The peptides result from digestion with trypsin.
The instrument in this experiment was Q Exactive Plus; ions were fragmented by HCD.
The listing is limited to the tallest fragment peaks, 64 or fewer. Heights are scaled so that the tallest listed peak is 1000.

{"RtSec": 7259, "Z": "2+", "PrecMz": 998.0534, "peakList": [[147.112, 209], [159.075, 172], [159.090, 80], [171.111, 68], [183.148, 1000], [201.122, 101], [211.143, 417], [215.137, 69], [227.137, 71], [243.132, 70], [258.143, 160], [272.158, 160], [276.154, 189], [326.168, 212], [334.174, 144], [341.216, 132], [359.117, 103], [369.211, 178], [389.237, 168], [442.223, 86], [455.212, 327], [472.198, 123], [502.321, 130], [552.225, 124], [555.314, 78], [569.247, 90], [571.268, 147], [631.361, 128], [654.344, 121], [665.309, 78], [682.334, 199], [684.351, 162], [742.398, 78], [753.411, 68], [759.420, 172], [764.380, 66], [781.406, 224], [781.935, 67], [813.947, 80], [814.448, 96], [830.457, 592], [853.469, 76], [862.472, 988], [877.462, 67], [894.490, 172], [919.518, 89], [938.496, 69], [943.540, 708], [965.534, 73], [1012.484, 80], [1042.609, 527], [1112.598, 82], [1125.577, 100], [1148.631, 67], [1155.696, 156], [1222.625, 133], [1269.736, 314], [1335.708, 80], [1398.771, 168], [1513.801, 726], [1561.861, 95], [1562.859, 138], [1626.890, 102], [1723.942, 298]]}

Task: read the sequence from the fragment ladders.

A neutral mass of 1994.092 Da follows from the precursor at m/z 998.0534 with charge 2+.

Take water plus a proton (19.018) as the start and read the y series from the C-terminus:
y1 147.112: +128.094 = K
y2 276.154: +129.042 = E
y3 389.237: +113.083 = L/I
y4 502.321: +113.084 = L/I
y5 631.361: +129.040 = E
y6 759.420: +128.059 = Q
y7 830.457: +71.037 = A
y8 943.540: +113.083 = L/I
y9 1042.609: +99.069 = V
y10 1155.696: +113.087 = L/I
y11 1269.736: +114.040 = N
y12 1398.771: +129.035 = E
y13 1513.801: +115.030 = D
y14 1626.890: +113.089 = L/I
y15 1723.942: +97.052 = P
MH+ exceeds the last y ion by 271.16, corresponding to an unresolved gap

Stepping through the b ions from the N-terminus, beginning from a proton (1.007):
b2 159.075: +158.068 = tentatively A + S, or G + T, order unknown
b3 272.158: +113.083 = L/I
b4 369.211: +97.053 = P

Together the steps give {158.068}LPLDENLVLAQELLEK, with each open stretch written as its mass. Each L may be isoleucine.

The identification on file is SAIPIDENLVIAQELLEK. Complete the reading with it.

The gap of 158.068 is SA, calculated 158.069.
The peptide's calculated mass is 1994.094 Da.

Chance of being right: 99%
Ion assignments:
183.15 → internal-IP-CO
862.47 → y15²⁺
1513.80 → y13
943.54 → y8
830.46 → y7
1042.61 → y9
211.14 → internal-IP
455.21 → internal-PIDE
1269.74 → y11
1723.94 → y15
326.17 → internal-PID
147.11 → y1
682.33 → internal-PIDENL
276.15 → y2
369.21 → b4
759.42 → y6
159.08 → b2
389.24 → y3
1398.77 → y12
272.16 → b3
258.14 → y2-H2O
1155.70 → y10
341.22 → a4
502.32 → y4
631.36 → y5
472.20 → internal-IDEN
359.12 → internal-DEN
1626.89 → y14
814.45 → y14²⁺ 13C
442.22 → internal-IAQE
813.95 → y14²⁺
742.40 → y6-NH3
853.47 → y15-H2O²⁺
243.13 → internal-EL
215.14 → internal-EL-CO